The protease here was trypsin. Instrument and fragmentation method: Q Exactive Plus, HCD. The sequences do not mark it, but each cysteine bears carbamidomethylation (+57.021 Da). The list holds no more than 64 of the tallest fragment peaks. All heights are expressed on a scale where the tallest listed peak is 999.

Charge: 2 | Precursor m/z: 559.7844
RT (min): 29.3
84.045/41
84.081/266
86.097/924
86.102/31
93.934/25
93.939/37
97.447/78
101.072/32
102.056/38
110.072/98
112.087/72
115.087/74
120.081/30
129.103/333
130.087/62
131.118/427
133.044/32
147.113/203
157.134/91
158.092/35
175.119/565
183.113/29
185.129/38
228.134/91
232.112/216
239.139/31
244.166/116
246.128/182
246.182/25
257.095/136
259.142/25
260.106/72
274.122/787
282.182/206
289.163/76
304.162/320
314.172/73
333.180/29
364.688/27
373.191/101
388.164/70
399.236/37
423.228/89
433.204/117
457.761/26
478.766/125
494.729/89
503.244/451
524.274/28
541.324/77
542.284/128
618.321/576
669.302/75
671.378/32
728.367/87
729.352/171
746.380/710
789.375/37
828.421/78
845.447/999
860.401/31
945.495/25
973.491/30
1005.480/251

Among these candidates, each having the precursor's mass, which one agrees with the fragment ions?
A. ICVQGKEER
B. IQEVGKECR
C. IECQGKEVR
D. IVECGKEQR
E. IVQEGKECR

Option A: ICVQGKEER.

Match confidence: secure
Matched peaks:
y7 845.447
L/I immonium 86.097
b2 274.122
y6 746.380
y5 618.321
y1 175.119
y8^2 503.244
y2 304.162
K-NH3 immonium 84.081
y8 1005.480
int. CV-CO 232.112
a2 246.128
y6-NH3 729.352
y3 433.204
b3 373.191
int. VQ 228.134
y7^2 423.228
y8-NH3^2 494.729
y6-H2O 728.367
y7-NH3 828.421
R-NH3 immonium 112.087
int. CV 260.106
int. CVQ 388.164
E-H2O immonium 84.045
E immonium 102.056
y1-NH3 158.092
C(cam) immonium 133.044
Q immonium 101.072
y6-H2O^2 364.688